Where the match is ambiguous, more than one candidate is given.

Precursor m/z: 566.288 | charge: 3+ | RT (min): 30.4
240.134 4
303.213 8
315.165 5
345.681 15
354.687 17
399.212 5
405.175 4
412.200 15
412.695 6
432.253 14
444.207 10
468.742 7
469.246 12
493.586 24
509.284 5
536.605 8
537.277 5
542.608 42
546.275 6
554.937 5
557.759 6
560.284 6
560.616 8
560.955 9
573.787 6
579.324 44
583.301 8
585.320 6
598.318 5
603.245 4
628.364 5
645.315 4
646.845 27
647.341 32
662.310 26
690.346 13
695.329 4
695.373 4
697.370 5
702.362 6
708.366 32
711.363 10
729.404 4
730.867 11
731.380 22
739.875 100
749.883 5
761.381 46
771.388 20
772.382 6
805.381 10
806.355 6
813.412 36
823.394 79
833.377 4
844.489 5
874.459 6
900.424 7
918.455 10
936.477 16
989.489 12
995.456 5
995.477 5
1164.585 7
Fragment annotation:
303.21: y2
315.17: GEK internal
345.68: y5-H2O^2
354.69: y5^2
405.18: b4
412.20: y6^2
432.25: y3
444.21: GEKE internal
468.74: y7^2
493.59: y12^3
542.61: y13^3
560.28: prec-H2O^3
560.62: prec-NH3^3
560.96: prec-NH3^3 isotope
573.79: y9-H2O^2
579.32: y4
646.85: y10^2
647.34: y10^2 isotope
662.31: b6
702.36: y11-H2O^2
708.37: y5
711.36: y11^2
730.87: y12-H2O^2
739.88: y12^2
761.38: b7
805.38: y6-H2O
813.41: y13^2
823.39: y6
874.46: b8
936.48: y7
989.49: b9
1164.59: y9
Likeliest peptide: AFGEKEVLDEFEKR
Posterior probability: 0.99
Mods: none
Molecular formula: C76H117N19O25
Share of listed intensity explained: 76%
Stretches of unproven order: K13-R14

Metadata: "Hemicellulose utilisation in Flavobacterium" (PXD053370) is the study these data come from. Sample origin: Flavobacterium sp. F52. Recorded for this sample: strain: DSM2064 (UW101); material: whole cells; medium: minimal A medium with xyloglucan. The enzyme used for digestion was trypsin. Instrument of acquisition: Orbitrap Fusion.